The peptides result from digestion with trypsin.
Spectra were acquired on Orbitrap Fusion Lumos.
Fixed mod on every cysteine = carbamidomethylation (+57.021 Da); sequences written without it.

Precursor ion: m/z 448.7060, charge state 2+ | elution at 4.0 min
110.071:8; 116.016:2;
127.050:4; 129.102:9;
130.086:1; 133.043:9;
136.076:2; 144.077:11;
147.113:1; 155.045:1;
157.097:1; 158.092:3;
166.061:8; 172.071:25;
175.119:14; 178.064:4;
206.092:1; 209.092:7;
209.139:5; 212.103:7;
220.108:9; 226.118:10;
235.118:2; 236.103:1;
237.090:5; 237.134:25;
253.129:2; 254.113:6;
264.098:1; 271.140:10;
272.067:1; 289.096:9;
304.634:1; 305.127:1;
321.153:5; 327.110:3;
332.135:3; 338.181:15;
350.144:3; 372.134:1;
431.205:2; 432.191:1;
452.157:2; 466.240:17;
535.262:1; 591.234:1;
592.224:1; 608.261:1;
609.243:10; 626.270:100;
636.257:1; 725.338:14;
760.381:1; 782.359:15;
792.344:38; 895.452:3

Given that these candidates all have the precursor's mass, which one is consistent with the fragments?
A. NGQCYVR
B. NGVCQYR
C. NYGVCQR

Choice B (NGVCQYR). Ion matches (b and y): 4 for A, 8 for B and 2 for C.

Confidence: 0.99
Peak identities: 175.12 y1, 338.18 y2, 466.24 y3, 626.27 y4, 725.34 y5, 782.36 y6, 172.07 b2, 271.14 b3, 158.09 y1-NH3, 321.15 y2-NH3, 608.26 y4-H2O, 609.24 y4-NH3, 305.13 y4-NH3²⁺, 155.05 b2-NH3, 253.13 b3-H2O, 254.11 b3-NH3, 144.08 a2, 129.10 int(GV-CO), 157.10 int(GV), 289.10 int(CQ), 452.16 int(CQY), 133.04 imm. C(cam), 136.08 imm. Y